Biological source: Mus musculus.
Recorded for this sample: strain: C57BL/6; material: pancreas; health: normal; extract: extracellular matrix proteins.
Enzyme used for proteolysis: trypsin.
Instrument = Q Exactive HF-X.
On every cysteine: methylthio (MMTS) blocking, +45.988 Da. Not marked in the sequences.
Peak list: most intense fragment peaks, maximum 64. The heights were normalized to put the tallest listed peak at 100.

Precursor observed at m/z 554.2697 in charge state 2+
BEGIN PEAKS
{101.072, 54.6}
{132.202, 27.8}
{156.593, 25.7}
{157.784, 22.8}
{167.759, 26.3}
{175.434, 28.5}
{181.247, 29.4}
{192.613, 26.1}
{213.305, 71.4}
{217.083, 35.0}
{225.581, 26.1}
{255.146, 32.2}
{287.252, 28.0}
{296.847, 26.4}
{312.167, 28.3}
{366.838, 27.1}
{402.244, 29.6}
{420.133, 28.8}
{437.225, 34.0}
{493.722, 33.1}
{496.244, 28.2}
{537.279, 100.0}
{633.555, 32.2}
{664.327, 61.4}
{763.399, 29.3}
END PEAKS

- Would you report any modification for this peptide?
  No reportable modification.

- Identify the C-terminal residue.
  R = arginine.

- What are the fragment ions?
  402.244: y3 +NLR
664.327: y5 +CI
763.399: y6 +V
217.083: b2 +TD
101.072: Imm-Q

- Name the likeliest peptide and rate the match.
  1. TDQVCINLR, almost certain

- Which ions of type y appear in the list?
  y3, y5 and y6.

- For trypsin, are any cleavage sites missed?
  No, none.